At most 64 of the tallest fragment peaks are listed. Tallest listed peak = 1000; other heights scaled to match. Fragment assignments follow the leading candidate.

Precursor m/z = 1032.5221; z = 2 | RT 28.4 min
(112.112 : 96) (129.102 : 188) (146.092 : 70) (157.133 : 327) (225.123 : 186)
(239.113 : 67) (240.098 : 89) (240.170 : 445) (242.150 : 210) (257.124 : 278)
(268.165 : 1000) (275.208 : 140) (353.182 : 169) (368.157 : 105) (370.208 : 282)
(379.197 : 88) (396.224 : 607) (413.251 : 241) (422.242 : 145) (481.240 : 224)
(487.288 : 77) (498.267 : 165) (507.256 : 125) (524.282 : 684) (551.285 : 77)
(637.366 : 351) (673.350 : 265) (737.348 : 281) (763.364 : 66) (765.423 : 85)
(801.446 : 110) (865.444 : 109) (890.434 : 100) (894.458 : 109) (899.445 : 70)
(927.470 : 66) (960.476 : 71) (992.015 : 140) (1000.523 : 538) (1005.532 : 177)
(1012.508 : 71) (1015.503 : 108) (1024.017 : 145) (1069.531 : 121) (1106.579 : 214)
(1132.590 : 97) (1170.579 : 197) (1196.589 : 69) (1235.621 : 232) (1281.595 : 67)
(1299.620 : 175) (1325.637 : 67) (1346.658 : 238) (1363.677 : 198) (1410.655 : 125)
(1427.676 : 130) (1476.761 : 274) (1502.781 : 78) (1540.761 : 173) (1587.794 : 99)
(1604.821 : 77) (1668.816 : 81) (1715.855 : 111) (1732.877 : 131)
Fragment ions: y2 +KK 275.208, y3 +M[+15.9949] 422.242, y4 +E 551.285, y6 +GE 737.348, y7 +K 865.444, y8 +F 1012.508, y9 +G 1069.531, y10 +T 1170.579, y11 +E 1299.620, y12 +Q 1427.676, y13 +L 1540.761, y14 +Q 1668.816, b2 +[+26.0157]-LQ 268.165, b3 +Q 396.224, b4 +Q 524.282, b5 +L 637.366, b6 +Q 765.423, b7 +E 894.458, y1-H2O 129.102, y4-CH4SO 487.288, y6-CH4SO 673.350, y7-CH4SO 801.446, y9-CH4SO 1005.532, y10-CH4SO 1106.579, y11-CH4SO 1235.621, y12-CH4SO 1363.677, y12-NH3 1410.655, y13-CH4SO 1476.761, y14-CH4SO 1604.821, y15-CH4SO 1732.877, y15-NH3²⁺ 890.434, b3-NH3 379.197, b4-NH3 507.256, a1 112.112, a2 240.170, prec-CH4SO²⁺ 1000.523, prec-NH3²⁺ 1024.017, int QL 242.150, int QQ 257.124, int QQL 370.208, int QQQL 498.267
Best match: [+26.0157]-LQQQLQETGFKGEEM[+15.9949]KK [90%]
Mods: an acetaldehyde adduct on the N-terminus and oxidation on M15
Explained intensity: 76%
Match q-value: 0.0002
Observed mass: 2063.030 Da
Order taken from the database: L1-Q2, G12-E13

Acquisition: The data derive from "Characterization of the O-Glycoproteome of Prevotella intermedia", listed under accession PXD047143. The sample was obtained from Prevotella intermedia ATCC 25611 = DSM 20706. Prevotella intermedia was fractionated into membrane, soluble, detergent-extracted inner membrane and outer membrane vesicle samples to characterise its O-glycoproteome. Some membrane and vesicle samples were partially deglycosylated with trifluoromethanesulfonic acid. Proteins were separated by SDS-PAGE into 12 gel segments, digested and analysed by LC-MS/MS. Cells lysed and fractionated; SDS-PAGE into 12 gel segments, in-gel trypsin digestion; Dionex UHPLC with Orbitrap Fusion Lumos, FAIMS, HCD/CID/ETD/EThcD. Recorded for this sample: strain: ATCC 25611. Protease: trypsin. Which instrument? Orbitrap Fusion Lumos.